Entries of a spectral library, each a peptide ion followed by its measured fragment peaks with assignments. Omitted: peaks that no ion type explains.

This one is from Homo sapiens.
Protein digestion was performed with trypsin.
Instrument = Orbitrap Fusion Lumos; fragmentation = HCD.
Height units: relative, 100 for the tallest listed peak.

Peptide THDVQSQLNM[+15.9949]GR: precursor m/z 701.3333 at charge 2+
110.07 21 Imm-H
175.12 5 y1
211.12 11 a2
221.10 7 b2-H2O
232.14 5 y2
239.12 100 b2
253.09 11 internal-HD
336.13 9 b3-H2O
354.14 56 b3
425.22 6 a4
429.22 3 y4-CH4SO
453.21 15 b4
493.22 6 y4
542.31 4 y5-CH4SO
581.27 4 b5
606.31 4 y5
670.37 3 y6-CH4SO
734.36 3 y6
757.40 14 y7-CH4SO
821.40 9 y7
885.46 14 y8-CH4SO
949.46 11 y8
984.53 11 y9-CH4SO
1048.52 6 y9
1099.55 25 y10-CH4SO
1163.55 16 y10
Chance of being right: 0.99

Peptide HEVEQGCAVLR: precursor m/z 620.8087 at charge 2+
102.06 7 Imm-E
110.07 100 Imm-H
175.12 23 y1
201.12 5 internal-EV-CO
229.12 4 internal-EV
239.11 26 a2
249.10 18 b2-H2O
267.11 50 b2
348.17 14 b3-H2O
366.18 9 b3
618.34 10 y6
746.40 10 y7
875.44 16 y8
974.51 34 y9
1103.55 18 y10
Chance of being right: 0.99